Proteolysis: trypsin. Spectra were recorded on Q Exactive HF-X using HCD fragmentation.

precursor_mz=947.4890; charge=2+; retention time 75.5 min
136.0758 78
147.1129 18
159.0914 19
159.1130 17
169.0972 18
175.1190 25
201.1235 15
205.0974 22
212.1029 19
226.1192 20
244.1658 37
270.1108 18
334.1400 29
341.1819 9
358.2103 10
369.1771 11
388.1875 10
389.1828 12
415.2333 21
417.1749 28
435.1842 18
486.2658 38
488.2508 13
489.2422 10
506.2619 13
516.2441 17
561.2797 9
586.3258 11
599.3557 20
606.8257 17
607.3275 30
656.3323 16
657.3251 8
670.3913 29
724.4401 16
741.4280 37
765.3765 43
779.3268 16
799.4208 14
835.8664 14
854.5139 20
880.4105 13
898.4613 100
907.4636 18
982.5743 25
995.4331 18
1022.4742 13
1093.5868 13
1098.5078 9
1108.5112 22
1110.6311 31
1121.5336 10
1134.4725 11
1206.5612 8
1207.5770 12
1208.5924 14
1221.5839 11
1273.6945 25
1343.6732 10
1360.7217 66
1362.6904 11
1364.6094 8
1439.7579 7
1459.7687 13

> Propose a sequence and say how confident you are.
FGETVSYQQLAALAGNPK, 99%

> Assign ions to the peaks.
147.11 y1, 244.17 y2, 358.21 y3, 415.23 y4, 486.27 y5, 599.36 y6, 670.39 y7, 741.43 y8, 854.51 y9, 982.57 y10, 1110.63 y11, 1273.69 y12, 1360.72 y13, 205.10 b2, 334.14 b3, 435.18 b4, 341.18 y3-NH3, 1093.59 y11-NH3, 417.17 b4-H2O, 516.24 b5-H2O, 1022.47 b9-H2O, 1207.58 b11-NH3, 201.12 int. TV, 212.10 int. NP, 136.08 imm Y

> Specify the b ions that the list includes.
b2, b3 and b4.

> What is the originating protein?
Methylated-DNA--protein-cysteine methyltransferase (Mgmt, P26187), residues 112 to 129.

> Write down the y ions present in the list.
y1, y2, y3, y4, y5, y6, y7, y8, y9, y10, y11, y12 and y13.

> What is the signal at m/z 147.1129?
Peak m/z 147.1129 -> y1: the last residue (K), charge 1+.